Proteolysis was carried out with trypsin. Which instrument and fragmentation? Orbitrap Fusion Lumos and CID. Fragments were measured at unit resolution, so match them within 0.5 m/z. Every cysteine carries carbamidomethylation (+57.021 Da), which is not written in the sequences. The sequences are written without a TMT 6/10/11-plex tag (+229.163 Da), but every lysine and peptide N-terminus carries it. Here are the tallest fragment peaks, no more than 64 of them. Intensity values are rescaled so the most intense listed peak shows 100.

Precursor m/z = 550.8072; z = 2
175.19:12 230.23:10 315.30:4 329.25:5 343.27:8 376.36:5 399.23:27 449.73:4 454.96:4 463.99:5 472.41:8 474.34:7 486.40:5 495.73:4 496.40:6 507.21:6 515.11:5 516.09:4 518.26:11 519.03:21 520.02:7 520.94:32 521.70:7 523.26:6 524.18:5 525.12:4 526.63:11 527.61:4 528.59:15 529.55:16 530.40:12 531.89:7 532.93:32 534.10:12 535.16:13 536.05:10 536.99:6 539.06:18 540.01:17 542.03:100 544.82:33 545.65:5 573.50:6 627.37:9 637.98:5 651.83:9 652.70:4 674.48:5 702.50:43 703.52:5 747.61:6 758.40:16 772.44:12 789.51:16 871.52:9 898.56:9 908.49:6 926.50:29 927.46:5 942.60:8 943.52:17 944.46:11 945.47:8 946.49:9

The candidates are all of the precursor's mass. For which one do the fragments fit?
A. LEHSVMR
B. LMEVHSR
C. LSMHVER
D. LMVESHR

Answer: D

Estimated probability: 95%
Labelled peaks: 175.19 (y1 +R), 399.23 (y3 +SH), 627.37 (y5 +VE), 758.40 (y6 +M), 343.27 (b1 +L), 474.34 (b2 +M), 573.50 (b3 +V), 702.50 (b4 +E), 789.51 (b5 +S), 926.50 (b6 +H), 908.49 (b6-H2O), 315.30 (a1), 674.48 (a4), 898.56 (a6), 542.03 (prec-H2O++), 703.52 (b4 M+1), 927.46 (b6 M+1)